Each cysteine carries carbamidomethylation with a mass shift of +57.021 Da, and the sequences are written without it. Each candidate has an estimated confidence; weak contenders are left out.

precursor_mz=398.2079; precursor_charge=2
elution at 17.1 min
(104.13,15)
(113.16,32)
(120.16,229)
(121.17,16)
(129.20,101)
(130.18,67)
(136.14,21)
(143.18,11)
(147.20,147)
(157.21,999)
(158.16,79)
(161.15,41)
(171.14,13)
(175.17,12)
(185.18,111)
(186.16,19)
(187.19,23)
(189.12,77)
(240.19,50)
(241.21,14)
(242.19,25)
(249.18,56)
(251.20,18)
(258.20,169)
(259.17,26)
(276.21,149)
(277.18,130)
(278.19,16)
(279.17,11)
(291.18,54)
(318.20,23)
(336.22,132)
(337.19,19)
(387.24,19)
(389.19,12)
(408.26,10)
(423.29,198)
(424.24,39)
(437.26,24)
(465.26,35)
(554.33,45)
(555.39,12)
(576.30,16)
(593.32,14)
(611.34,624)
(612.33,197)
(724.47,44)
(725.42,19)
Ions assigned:
m/z 147.20: y_1
m/z 276.21: y_2
m/z 423.29: y_3
m/z 554.33: y_4
m/z 611.34: y_5
m/z 724.47: y_6
m/z 185.18: b_2
m/z 242.19: b_3
m/z 129.20: y_1-H2O
m/z 258.20: y_2-H2O
m/z 157.21: a_2
m/z 120.16: imm(F)
m/z 424.24: y_3 13C
m/z 555.39: y_4 13C
m/z 612.33: y_5 13C
m/z 725.42: y_6 13C
Peptide candidates:
#1 AIGMFEK (99%)
Modifications: none
Elemental formula: C36H58N8O10S
Calculated monoisotopic mass: 794.3997 Da
Error: +2.0 ppm
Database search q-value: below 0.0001

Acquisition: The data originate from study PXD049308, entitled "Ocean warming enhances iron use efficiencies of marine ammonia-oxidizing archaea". The sample under study is from Nitrosopumilus maritimus SCM1. Conditions of this sample: strain: SCM1; material: whole cells; medium: trace metal clean medium with 1 mM ammonia. The protease here was trypsin. Instrument = Orbitrap Fusion. Fragment masses are of low resolution, good to about 0.5 m/z.